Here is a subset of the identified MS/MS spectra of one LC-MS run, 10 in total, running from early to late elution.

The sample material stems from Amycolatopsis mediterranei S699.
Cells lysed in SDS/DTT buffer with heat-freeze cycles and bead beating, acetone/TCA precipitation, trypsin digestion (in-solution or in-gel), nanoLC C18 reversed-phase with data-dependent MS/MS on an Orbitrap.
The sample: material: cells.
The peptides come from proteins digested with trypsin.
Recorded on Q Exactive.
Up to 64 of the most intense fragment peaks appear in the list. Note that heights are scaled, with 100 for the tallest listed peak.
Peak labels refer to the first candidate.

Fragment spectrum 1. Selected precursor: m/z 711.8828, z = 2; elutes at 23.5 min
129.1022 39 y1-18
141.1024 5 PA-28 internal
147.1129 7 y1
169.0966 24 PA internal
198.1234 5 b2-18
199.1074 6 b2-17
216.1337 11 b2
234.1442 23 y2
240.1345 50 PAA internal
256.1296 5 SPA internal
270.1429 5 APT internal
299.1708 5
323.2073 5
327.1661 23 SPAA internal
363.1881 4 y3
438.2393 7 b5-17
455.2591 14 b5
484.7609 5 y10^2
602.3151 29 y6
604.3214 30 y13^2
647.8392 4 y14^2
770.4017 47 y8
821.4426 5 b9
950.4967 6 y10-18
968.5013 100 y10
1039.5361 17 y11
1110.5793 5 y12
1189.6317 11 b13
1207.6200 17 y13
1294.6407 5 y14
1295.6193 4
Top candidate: KSPAAPTPAPAAESK
Estimated confidence: 99%
Theoretical neutral mass: 1421.7514 Da; Explained intensity: 97%; Bond coverage: 10 of 14; Protein: Uncharacterized protein (RAM_39520, A0A9R0P550); Protein positions: 121-135

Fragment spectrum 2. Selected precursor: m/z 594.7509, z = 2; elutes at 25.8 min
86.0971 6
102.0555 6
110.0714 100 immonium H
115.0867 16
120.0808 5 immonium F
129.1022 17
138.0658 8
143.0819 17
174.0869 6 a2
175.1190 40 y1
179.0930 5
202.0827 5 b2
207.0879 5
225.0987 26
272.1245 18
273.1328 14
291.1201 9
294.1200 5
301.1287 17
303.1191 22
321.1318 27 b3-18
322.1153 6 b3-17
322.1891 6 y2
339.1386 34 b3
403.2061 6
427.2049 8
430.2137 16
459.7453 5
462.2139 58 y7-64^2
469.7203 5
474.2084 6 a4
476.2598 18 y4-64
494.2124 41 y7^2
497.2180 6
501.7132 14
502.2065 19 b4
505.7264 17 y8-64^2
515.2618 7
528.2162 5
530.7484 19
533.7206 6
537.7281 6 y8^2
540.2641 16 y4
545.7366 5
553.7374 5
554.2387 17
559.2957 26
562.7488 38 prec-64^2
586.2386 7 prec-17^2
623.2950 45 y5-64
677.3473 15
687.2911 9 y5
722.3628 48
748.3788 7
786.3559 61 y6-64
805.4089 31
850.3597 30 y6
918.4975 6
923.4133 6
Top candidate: NSHYM(ox)AM(ox)FR
Estimated confidence: 99%
Theoretical neutral mass: 1187.4852 Da; Explained intensity: 57%; Bond coverage: 7 of 8; Protein: 3-amino-5-hydroxybenzoate synthase (rifK, O52552); Protein positions: 288-296

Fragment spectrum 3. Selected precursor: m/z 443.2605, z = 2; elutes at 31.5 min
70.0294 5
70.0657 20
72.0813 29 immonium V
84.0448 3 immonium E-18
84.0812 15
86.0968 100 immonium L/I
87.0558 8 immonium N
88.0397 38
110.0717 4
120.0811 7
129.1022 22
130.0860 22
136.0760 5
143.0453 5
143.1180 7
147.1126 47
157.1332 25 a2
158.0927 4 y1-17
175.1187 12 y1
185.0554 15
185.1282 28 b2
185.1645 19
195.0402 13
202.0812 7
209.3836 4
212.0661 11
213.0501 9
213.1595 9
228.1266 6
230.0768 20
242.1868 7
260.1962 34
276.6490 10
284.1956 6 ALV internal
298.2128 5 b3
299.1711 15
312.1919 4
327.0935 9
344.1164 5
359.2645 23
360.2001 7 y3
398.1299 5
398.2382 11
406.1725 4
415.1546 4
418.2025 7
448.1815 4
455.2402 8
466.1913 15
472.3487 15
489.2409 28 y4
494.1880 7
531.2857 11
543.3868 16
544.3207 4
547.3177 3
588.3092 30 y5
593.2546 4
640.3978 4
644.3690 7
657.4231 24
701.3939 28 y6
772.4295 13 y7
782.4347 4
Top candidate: LALVENAR
Estimated confidence: 99%
Theoretical neutral mass: 884.5080 Da; Explained intensity: 36%; Bond coverage: 6 of 7; Protein: Mini-circle protein (RAM_25650, A0A9R0NZQ3); Protein positions: 25-32
Apparently also in the isolation window: DNNALVIK, 2+, precursor 443.75. Ions: 147.11: y1; 230.08: b2; 260.20: y2; 359.26: y3; 415.15: b4; 472.35: y4; 543.39: y5

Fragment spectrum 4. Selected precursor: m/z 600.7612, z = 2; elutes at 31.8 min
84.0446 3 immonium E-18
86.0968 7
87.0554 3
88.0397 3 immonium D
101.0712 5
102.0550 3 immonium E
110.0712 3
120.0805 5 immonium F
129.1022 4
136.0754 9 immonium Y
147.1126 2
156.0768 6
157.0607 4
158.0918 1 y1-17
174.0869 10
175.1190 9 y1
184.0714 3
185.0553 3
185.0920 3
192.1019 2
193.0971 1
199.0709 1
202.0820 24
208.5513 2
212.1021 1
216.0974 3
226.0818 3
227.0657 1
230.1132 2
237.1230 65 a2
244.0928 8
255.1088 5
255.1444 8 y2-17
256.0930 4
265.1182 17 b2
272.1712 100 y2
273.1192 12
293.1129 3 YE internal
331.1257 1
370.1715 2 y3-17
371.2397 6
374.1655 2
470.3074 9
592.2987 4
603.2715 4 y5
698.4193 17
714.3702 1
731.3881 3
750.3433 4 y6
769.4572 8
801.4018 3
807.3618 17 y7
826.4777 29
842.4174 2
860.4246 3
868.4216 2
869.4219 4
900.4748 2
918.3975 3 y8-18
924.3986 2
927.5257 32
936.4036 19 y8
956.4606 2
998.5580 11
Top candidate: TYEGFSEDPR
Estimated confidence: 99%
Theoretical neutral mass: 1199.5095 Da; Explained intensity: 51%; Bond coverage: 6 of 9; Protein: Beta-glucosidase (RAM_38915, A0A9R0P4S3); Protein positions: 209-218
Apparently also in the isolation window: NSATGAVEVVPR, 2+, precursor 600.32. Ions: 202.08: b2; 273.12: b3; 371.24: y3; 374.17: b4; 470.31: y4; 698.42: y6; 769.46: y7; 826.48: y8; 927.53: y9; 998.56: y10

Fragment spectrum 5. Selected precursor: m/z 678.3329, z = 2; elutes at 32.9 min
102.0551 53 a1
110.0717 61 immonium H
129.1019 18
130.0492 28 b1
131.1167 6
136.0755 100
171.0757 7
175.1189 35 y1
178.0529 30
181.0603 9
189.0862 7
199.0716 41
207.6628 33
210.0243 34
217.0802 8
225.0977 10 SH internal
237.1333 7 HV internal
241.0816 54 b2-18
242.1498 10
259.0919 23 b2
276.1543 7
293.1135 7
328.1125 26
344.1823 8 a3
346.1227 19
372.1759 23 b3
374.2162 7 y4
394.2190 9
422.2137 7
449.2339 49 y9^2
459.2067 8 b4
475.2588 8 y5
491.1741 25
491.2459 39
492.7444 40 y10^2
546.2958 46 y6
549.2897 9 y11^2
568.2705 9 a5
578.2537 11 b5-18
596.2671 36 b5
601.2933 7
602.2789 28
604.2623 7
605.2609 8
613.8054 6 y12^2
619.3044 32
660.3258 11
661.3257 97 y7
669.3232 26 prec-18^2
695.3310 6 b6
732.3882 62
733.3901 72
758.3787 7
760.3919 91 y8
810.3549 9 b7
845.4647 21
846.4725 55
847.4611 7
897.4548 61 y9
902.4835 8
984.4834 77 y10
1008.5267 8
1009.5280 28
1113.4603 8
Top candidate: (ac)-SELSHVDATGAAR
Estimated confidence: 99%
Theoretical neutral mass: 1354.6477 Da; Explained intensity: 53%; Bond coverage: 10 of 12; Protein: Cyclic pyranopterin monophosphate synthase (moaC, A0A9R0P6Q7); Protein positions: 2-14
Apparently also in the isolation window: ESEYLLQSQEK, 2+, precursor 677.33. Ions: 217.08: b2; 276.15: y2; 346.12: b3; 491.25: y4; 619.30: y5; 732.39: y6; 845.46: y7; 1008.53: y8

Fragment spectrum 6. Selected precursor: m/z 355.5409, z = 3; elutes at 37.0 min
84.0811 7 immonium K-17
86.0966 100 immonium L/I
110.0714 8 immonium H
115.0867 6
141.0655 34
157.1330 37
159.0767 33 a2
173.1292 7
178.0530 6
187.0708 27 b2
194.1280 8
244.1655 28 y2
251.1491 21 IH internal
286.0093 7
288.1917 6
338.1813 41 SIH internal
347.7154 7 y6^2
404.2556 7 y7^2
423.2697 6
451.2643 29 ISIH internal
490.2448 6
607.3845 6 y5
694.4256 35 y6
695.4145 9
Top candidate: ADAISIHLPK
Estimated confidence: 99%
Theoretical neutral mass: 1063.6026 Da; Explained intensity: 73%; Bond coverage: 5 of 9; Protein: D-3-phosphoglycerate dehydrogenase (RAM_08605, A0A9R0U723); Protein positions: 199-208

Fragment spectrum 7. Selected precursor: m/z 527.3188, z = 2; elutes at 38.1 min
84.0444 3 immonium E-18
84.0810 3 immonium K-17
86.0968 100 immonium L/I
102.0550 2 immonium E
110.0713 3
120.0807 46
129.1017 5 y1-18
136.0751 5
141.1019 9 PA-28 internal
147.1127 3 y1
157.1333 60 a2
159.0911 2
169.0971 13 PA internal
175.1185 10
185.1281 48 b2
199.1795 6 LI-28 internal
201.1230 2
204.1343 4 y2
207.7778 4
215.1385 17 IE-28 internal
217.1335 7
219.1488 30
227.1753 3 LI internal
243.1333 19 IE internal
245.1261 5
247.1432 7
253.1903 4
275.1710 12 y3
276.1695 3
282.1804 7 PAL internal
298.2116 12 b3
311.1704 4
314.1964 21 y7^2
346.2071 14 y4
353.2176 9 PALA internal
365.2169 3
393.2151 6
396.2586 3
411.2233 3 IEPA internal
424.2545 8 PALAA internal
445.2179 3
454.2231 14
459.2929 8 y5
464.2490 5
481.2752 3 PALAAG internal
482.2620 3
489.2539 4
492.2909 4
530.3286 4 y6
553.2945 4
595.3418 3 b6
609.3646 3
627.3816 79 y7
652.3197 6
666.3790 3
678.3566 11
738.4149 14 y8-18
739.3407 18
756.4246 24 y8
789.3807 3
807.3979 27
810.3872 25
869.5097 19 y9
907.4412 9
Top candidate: ALIEPALAAGK
Estimated confidence: 99%
Theoretical neutral mass: 1052.6230 Da; Explained intensity: 65%; Bond coverage: 9 of 10; Protein: Oxidoreductase (RAM_47140, A0A9R0UGC0); Protein positions: 84-94

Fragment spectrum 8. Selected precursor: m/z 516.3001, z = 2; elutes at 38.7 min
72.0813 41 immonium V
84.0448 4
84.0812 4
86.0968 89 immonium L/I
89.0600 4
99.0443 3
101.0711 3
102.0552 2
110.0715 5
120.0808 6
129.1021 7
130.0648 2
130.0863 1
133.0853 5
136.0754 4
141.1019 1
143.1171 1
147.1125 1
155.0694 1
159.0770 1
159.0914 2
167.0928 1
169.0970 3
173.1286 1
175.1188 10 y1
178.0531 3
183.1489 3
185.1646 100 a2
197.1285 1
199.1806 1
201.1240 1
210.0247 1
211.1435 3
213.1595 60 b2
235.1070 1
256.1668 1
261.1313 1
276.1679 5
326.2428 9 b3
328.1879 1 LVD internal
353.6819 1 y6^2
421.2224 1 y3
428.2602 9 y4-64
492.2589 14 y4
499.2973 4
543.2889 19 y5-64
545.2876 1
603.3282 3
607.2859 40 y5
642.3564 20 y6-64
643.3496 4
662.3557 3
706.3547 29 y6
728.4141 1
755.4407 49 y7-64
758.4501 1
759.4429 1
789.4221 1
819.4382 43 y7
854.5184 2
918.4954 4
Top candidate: LVLVDAM(ox)VR
Estimated confidence: 99%
Theoretical neutral mass: 1030.5845 Da; Explained intensity: 83%; Bond coverage: 6 of 8; Protein: Probable cytosol aminopeptidase (pepA, A0A9R0U7J2); Protein positions: 350-358

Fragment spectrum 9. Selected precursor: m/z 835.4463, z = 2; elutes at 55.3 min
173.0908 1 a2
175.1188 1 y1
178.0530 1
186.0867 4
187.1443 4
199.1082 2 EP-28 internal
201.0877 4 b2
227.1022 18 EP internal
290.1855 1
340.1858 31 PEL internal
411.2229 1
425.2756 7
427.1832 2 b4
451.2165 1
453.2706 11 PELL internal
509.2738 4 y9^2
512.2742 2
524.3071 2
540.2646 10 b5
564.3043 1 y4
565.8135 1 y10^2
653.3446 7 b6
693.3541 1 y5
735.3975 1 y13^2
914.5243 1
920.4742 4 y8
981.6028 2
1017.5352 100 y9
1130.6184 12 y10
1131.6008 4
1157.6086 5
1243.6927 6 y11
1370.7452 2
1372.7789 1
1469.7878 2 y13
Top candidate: AEPELLPGAVEEFLR
Estimated confidence: 99%
Theoretical neutral mass: 1668.8723 Da; Explained intensity: 85%; Bond coverage: 8 of 14; Protein: Cytochrome P450 (RAM_11270, A0A9R0NU84); Protein positions: 269-283

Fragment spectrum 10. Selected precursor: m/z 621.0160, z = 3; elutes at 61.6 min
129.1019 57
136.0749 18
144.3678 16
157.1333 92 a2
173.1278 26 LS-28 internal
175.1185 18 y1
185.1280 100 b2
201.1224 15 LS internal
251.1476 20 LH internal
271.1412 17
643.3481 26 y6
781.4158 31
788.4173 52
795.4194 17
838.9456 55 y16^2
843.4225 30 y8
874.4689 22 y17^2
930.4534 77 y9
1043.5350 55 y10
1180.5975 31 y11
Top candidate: LAAQALLHLSAESPNGLR
Estimated confidence: 90%
Theoretical neutral mass: 1860.0217 Da; Explained intensity: 73%; Bond coverage: 8 of 17; Protein: 3-dehydroquinate dehydratase (aroQ, A0A9R0NR94); Protein positions: 134-151